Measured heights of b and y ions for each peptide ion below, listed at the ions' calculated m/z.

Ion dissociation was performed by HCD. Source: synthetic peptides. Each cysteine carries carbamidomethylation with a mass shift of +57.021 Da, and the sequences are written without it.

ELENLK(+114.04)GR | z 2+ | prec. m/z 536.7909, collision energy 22
175.119 = 7 "y1"
232.140 = 94 "y2"
243.134 = 41 "b2"
294.185 = 1 "y4++"
351.206 = 12 "y5++"
372.177 = 16 "b3"
415.728 = 39 "y6++"
472.270 = 18 "y7++"
474.278 = 100 "y3"
486.219 = 11 "b4"
587.362 = 38 "y4"
599.304 = 19 "b5"
701.405 = 66 "y5"
830.448 = 80 "y6"
841.441 = 16 "b6"
943.532 = 1 "y7"

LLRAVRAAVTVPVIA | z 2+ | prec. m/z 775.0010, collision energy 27
203.139 = 11 "y2"
383.277 = 9 "b3"
399.260 = 37 "y4"
475.817 = 5 "b9++"
498.329 = 3 "y5"
526.340 = 10 "b10++"
575.875 = 63 "b11++"
624.401 = 13 "b12++"
661.917 = 4 "y13++"
673.935 = 54 "b13++"
709.483 = 3 "b6"
718.459 = 3 "y14++"
730.477 = 100 "b14++"
1150.742 = 10 "b11"
1166.726 = 7 "y12"

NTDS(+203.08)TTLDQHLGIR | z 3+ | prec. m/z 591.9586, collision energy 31
175.119 = 32 "y1"
216.098 = 73 "b2"
288.203 = 5 "y2"
331.125 = 19 "b3"
345.224 = 78 "y3"
419.730 = 4 "y7++"
458.309 = 53 "y4"
476.272 = 10 "y8++"
526.796 = 20 "y9++"
577.320 = 15 "y10++"
595.367 = 43 "y5"
715.326 = 4 "b11++"
723.426 = 74 "y6"
838.453 = 100 "y7"
951.537 = 63 "y8"
1052.585 = 87 "y9"
1153.632 = 44 "y10"

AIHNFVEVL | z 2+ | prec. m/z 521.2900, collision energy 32
132.102 = 54 "y1"
231.170 = 27 "y2"
322.187 = 23 "b3"
341.687 = 4 "b6++"
406.208 = 4 "b7++"
436.230 = 26 "b4"
583.299 = 55 "b5"
682.367 = 50 "b6"
811.410 = 100 "b7"
910.478 = 12 "b8"

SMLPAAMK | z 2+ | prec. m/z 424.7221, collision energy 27
147.113 = 3 "y1"
219.080 = 52 "b2"
259.144 = 8 "y5++"
278.153 = 6 "y2"
315.686 = 7 "y6++"
332.164 = 5 "b3"
349.190 = 7 "y3"
420.228 = 6 "y4"
517.280 = 100 "y5"
630.364 = 65 "y6"
761.405 = 3 "y7"

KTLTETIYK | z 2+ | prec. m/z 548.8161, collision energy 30
147.113 = 26 "y1"
230.150 = 12 "b2"
310.176 = 38 "y2"
343.234 = 3 "b3"
423.260 = 7 "y3"
524.308 = 11 "y4"
573.324 = 4 "b5"
653.350 = 10 "y5"
674.372 = 7 "b6"
754.398 = 35 "y6"
787.456 = 19 "b7"
867.482 = 72 "y7"
950.519 = 27 "b8"
968.530 = 100 "y8"

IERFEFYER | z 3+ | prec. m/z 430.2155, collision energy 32
175.119 = 26 "y1"
234.116 = 1 "y3++"
243.134 = 2 "b2"
304.162 = 13 "y2"
338.177 = 1 "b5++"
399.235 = 5 "b3"
467.225 = 26 "y3"
523.756 = 30 "y7++"
546.303 = 2 "b4"
588.278 = 100 "y8++"
614.293 = 17 "y4"
675.346 = 11 "b5"
743.336 = 4 "y5"
822.414 = 2 "b6"
890.404 = 6 "y6"